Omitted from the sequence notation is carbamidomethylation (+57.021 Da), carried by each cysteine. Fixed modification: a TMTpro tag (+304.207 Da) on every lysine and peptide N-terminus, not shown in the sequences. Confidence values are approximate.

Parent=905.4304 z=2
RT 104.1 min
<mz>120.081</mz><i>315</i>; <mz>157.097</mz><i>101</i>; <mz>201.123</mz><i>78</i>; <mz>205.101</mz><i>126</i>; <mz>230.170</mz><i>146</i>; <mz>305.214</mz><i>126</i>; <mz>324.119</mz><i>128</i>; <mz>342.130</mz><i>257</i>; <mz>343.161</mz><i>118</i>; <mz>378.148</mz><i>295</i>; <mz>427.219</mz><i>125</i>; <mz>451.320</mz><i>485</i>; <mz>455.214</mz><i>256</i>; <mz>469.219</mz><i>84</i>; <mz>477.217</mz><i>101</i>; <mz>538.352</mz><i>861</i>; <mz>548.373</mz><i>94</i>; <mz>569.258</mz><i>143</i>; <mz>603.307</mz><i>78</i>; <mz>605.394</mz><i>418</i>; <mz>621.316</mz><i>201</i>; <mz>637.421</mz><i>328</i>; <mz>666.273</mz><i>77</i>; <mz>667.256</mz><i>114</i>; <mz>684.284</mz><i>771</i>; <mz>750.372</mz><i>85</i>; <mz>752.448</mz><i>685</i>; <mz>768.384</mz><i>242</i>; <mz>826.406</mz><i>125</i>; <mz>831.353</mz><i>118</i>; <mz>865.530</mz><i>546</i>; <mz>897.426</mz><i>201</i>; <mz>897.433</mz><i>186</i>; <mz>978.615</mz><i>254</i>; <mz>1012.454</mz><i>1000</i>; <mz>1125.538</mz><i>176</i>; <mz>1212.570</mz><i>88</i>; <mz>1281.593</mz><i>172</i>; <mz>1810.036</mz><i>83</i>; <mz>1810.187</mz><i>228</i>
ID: GDGSFEDISSITMF (90%)
Modifications: only the fixed ones
Molecular formula: C73[13C]7H121N15[15N]2O28S
Monoisotopic mass: 1808.8463 Da
From protein: Queuosine 5'-phosphate N-glycosylase/hydrolase (Qng1, A6KAK3)
Position in protein: 224-237
Neutral mass: 1808.846 Da
Peak annotations:
m/z 120.081: imm. F
m/z 305.214: whole tag
m/z 603.307: b(4)-H2O
m/z 621.316: b(4)
m/z 750.372: b(5)-H2O
m/z 768.384: b(5)
m/z 897.426: b(6)
m/z 1012.454: b(7)
m/z 1125.538: b(8)
m/z 1212.570: b(9)
m/z 1281.593: b(10)-H2O

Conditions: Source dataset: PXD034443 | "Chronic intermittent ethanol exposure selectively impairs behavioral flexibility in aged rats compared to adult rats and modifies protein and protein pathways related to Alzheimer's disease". organism=Rattus norvegicus. Recorded for this sample: material: hippocampus; time: young adult (8 weeks old at start); tmt mix: ethanol gavage and water gavage rats; fraction: 19. Digested with trypsin. What were the spectra measured on? Q Exactive HF.